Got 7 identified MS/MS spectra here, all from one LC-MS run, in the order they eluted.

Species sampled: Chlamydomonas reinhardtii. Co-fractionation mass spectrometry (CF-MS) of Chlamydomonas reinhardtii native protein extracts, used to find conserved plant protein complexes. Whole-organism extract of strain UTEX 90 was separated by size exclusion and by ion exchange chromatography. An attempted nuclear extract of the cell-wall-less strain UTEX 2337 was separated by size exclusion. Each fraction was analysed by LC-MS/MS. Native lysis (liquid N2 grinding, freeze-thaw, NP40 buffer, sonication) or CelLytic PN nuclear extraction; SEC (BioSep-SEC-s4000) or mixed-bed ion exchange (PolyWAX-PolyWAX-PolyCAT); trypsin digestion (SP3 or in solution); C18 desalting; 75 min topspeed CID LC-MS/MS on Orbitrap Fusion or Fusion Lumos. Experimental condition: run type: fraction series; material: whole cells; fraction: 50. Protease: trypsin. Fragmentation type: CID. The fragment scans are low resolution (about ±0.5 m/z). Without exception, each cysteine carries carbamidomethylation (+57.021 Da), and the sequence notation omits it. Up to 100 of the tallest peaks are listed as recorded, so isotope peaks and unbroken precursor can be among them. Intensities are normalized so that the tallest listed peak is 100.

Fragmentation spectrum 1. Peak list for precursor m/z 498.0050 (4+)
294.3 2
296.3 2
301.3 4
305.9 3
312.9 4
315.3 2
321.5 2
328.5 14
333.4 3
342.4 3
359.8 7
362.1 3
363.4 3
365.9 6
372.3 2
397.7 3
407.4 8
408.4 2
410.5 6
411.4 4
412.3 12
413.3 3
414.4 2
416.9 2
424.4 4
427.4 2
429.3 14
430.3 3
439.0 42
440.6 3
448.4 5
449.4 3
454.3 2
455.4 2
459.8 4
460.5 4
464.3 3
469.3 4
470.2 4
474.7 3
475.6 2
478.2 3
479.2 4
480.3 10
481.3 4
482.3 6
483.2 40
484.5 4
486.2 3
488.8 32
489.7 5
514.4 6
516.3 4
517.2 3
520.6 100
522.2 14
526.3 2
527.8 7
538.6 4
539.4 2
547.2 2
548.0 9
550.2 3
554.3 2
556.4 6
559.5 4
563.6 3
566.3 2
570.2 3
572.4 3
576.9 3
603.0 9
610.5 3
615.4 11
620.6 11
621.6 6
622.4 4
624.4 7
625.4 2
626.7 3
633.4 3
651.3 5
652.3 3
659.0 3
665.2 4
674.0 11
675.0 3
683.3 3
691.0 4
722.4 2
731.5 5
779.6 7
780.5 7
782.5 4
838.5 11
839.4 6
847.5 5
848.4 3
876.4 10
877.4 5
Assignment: KYHPDVNKEPGAEDLFK selected as M+2
Confidence in the match: firm
Alternatives: -
Fragment matches: 294.3 y2, 407.4 y3, 522.2 y4, 779.6 y7, 876.4 y8, 439.0 y8++, 674.0 y12++, 520.6 y14+++, 620.6 y16+++, 429.3 b3, 526.3 b4, 328.5 b8+++, 615.4 y11-H2O++, 412.3 b3-NH3, 838.5 b15-H2O++, 408.4 y3 isotope, 413.3 b3-NH3 isotope, 430.3 b3 isotope, 877.4 y8 isotope

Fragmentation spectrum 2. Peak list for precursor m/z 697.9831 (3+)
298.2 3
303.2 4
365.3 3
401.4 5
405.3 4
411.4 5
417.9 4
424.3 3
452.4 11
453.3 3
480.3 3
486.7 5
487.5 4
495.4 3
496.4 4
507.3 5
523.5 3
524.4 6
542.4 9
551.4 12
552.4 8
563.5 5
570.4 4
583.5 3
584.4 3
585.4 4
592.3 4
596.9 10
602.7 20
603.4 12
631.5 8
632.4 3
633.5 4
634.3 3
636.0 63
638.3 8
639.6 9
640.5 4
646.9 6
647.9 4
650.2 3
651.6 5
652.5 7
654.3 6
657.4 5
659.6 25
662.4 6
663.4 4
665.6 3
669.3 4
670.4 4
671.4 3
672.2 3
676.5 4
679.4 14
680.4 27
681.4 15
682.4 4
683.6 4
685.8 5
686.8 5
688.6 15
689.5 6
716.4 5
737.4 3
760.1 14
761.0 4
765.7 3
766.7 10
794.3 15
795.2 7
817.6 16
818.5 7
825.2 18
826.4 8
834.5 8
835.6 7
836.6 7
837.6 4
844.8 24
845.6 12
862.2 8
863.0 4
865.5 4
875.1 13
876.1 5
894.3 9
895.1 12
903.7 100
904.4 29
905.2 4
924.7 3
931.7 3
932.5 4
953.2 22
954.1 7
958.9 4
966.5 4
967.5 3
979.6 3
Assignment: DAVGDDEKCENFPWRPR selected as M+1
Confidence in the match: firm
Alternatives: -
Fragment matches: 760.1 y11++, 817.6 y12++, 875.1 y13++, 903.7 y14++, 602.7 y14+++, 953.2 y15++, 636.0 y15+++, 659.6 y16+++, 542.4 y8-H2O++, 551.4 y8++ or b10-H2O++

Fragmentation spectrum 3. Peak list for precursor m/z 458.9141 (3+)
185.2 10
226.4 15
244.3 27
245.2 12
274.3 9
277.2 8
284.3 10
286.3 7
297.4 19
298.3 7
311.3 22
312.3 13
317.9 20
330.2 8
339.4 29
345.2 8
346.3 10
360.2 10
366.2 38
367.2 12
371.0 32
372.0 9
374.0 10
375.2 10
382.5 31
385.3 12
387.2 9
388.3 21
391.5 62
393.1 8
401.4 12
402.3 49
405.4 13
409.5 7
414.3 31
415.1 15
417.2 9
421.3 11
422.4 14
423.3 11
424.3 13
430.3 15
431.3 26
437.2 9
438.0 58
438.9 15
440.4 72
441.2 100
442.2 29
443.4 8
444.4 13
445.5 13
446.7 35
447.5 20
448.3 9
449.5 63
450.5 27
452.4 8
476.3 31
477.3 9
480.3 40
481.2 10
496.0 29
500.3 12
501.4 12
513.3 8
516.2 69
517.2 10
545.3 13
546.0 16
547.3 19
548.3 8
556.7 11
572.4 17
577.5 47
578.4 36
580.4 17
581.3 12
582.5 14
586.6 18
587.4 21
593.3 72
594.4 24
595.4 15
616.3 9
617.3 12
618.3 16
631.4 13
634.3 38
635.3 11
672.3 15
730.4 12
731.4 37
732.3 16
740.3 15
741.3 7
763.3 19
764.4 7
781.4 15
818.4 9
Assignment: HQTLLFSATMPK selected as M+1
Confidence in the match: firm
Alternatives: -
Fragment matches: 244.3 y2, 375.2 y3, 476.3 y4, 547.3 y5, 634.3 y6, 317.9 y6++, 781.4 y7, 391.5 y7++, 480.3 b4, 593.3 b5, 740.3 b6, 371.0 b6++, 414.3 b7++, 500.3 b9++, 477.3 y4 isotope, 481.2 b4 isotope, 548.3 y5 isotope, 594.4 b5 isotope, 635.3 y6 isotope, 741.3 b6 isotope

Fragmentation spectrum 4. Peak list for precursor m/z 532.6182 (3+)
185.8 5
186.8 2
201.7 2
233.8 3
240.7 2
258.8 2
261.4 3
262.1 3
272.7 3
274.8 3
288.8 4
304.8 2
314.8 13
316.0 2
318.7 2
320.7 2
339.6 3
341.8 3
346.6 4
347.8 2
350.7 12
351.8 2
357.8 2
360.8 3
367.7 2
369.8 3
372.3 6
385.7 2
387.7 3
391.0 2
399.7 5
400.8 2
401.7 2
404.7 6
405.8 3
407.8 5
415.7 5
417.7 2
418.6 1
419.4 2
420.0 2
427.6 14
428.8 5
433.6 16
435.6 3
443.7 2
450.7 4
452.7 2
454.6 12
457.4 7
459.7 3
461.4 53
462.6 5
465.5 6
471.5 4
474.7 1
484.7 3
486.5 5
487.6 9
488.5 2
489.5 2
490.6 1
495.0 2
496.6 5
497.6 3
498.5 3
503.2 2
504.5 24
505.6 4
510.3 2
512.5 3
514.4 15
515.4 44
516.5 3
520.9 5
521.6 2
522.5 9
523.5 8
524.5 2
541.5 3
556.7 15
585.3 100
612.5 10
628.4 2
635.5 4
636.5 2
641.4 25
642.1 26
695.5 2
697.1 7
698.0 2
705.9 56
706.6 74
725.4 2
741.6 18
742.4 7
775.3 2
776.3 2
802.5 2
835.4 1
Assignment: LAELGAQVAHMAEVR selected as M+1
Confidence in the match: good
Alternatives: -
Fragment matches: 556.7 y10++, 585.3 y11++, 641.4 y12++, 705.9 y13++, 741.6 y14++, 427.6 b9++

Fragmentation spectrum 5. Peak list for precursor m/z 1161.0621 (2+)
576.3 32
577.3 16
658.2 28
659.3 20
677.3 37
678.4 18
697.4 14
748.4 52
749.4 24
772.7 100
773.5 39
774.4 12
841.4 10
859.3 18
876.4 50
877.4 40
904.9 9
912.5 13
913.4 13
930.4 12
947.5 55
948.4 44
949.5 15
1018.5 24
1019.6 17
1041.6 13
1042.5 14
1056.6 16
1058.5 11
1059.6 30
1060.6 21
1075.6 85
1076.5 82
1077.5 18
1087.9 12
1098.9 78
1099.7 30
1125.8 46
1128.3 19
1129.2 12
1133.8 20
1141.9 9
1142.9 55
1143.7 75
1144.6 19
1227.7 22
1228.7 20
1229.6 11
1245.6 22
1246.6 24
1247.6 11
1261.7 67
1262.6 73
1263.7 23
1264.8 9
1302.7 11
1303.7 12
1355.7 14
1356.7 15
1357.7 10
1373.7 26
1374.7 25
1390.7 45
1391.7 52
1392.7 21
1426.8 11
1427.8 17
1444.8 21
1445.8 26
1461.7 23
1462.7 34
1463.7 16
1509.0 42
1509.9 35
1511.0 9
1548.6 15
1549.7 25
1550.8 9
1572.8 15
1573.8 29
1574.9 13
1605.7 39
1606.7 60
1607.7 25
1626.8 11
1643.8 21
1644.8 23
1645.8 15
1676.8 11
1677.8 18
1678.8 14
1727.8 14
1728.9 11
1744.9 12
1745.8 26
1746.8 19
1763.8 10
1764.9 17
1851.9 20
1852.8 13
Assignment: AATLLSSAGSAEWGAAQATGSEQR selected as M+1
Confidence in the match: firm
Alternatives: -
Fragment matches: 576.3 y5, 677.3 y6, 748.4 y7, 876.4 y8, 947.5 y9, 1018.5 y10, 1075.6 y11, 1261.7 y12, 1390.7 y13, 1461.7 y14, 1548.6 y15, 1605.7 y16, 1676.8 y17, 1763.8 y18, 1059.6 b12, 1245.6 b13, 1302.7 b14, 1373.7 b15, 1444.8 b16, 1572.8 b17, 1643.8 b18, 1744.9 b19, 1058.5 y11-NH3, 1745.8 y18-H2O, 697.4 b8-H2O, 841.4 b10-H2O, 912.5 b11-H2O, 1041.6 b12-H2O, 1227.7 b13-H2O, 1355.7 b15-H2O, 1426.8 b16-H2O, 1626.8 b18-NH3, 1727.8 b19-NH3, 930.4 b11 or y9-NH3, 577.3 y5 isotope, 678.4 y6 isotope, 749.4 y7 isotope, 1019.6 y10 isotope, 1060.6 b12 isotope, 1228.7 b13-H2O isotope, 1374.7 b15 isotope, 1644.8 b18 isotope, 1728.9 b19-NH3 isotope

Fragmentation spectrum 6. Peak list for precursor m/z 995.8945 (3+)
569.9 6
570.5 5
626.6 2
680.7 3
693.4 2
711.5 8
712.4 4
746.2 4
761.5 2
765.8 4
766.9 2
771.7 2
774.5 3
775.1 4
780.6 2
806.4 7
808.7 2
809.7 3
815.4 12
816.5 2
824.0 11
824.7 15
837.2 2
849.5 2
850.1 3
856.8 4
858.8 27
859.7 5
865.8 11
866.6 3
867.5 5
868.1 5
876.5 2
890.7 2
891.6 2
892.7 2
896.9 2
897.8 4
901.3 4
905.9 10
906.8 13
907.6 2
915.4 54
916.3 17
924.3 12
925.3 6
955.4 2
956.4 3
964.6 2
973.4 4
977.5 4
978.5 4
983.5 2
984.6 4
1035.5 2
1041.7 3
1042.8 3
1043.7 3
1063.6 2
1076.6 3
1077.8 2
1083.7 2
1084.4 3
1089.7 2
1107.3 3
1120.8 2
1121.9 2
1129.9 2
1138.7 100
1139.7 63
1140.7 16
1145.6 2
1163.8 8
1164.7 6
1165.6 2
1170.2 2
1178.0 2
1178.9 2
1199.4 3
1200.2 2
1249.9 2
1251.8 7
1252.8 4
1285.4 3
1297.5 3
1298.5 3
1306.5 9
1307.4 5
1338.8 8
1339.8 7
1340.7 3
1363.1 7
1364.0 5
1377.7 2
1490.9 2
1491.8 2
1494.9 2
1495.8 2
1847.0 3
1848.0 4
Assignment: RLDLTTTYVNSLLGVSLPGPDIATLLNK selected as M+1
Confidence in the match: firm
Alternatives: -
Fragment matches: 984.6 y9, 1041.7 y10, 1138.7 y11, 1251.8 y12, 1338.8 y13, 1494.9 y15, 964.6 b8, 1063.6 b9, 1377.7 b12, 1490.9 b13, 774.5 b14++, 824.0 b15++, 867.5 b16++, 1847.0 b17, 924.3 b17++, 1107.3 b21++, 1163.8 b22++, 1199.4 b23++, 1249.9 b24++, 1306.5 b25++, 858.8 b16-H2O++, 915.4 b17-H2O++, 815.4 b15-H2O++ or b15-NH3++, 1139.7 y11 isotope, 1252.8 y12 isotope, 1339.8 y13 isotope, 1491.8 b13 isotope, 1495.8 y15 isotope, 1848.0 b17 isotope

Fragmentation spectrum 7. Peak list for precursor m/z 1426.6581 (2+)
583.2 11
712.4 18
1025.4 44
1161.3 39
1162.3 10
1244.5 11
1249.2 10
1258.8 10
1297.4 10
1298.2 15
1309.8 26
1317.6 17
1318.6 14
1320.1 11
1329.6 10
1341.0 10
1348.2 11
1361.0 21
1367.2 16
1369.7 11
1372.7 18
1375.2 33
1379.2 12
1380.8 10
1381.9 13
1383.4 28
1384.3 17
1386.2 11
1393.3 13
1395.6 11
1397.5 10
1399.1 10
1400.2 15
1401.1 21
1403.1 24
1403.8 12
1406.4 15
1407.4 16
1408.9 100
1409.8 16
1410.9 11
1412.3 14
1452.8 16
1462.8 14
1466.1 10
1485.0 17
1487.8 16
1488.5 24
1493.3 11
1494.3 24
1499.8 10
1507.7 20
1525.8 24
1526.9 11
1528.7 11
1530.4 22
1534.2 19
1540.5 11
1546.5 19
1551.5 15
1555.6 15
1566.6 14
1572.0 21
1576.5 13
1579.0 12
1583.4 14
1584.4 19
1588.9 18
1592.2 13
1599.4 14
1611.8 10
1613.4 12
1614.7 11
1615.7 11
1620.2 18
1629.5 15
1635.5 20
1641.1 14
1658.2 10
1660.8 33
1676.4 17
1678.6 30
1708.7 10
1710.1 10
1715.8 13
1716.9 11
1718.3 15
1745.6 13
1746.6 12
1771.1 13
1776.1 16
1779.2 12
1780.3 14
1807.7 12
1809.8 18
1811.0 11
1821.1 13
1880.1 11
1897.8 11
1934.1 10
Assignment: CGTLVGTAMGGMTSFANAVEALETSGYR selected as M+1
Confidence in the match: good
Alternatives: -
Fragment matches: 583.2 y5, 712.4 y6, 1025.4 y9, 1309.8 y12, 1380.8 y13, 1614.7 y15, 1715.8 y16, 1161.3 y23++, 1809.8 b19-NH3, 1615.7 y15 isotope, 1716.9 y16 isotope, 1811.0 b19-NH3 isotope